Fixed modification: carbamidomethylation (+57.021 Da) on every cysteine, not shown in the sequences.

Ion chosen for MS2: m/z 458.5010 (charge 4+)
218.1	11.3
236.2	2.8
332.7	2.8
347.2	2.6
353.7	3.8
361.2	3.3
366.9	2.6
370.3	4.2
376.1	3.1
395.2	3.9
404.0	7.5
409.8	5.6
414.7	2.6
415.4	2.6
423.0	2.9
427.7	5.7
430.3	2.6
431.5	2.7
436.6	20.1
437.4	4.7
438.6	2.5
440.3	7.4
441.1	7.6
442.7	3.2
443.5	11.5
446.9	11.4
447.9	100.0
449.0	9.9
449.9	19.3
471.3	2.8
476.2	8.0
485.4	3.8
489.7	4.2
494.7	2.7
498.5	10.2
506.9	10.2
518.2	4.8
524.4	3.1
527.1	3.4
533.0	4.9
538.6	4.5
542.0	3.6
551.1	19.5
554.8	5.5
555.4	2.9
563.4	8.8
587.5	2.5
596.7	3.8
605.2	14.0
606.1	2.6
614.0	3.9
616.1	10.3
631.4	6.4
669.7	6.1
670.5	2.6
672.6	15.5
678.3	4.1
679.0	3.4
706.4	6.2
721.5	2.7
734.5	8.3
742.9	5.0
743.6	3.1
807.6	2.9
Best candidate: (carb)-HVAHLARLAITEEEAK (75%)
Neutral mass: 1829.975 Da
Labelled peaks:
| m/z | ion |
|---|---|
| 551.1 | y15³⁺ |
| 672.6 | y12²⁺ |
| 605.2 | y5 |
| 218.1 | y2 |
| 616.1 | y11²⁺ |
| 506.9 | b9²⁺ |
| 563.4 | b10²⁺ |
| 476.2 | y4 |
| 706.4 | y6 |
| 742.9 | b13²⁺ |
| 678.3 | b12²⁺ |
| 606.1 | y5 13C |
| 347.2 | y3 |

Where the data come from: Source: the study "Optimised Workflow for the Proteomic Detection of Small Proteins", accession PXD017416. The sample comes from Bacillus subtilis subsp. subtilis str. 168. The digest was prepared with trypsin. Fragmentation was done with CID. Fragment masses are of low resolution, good to about 0.5 m/z.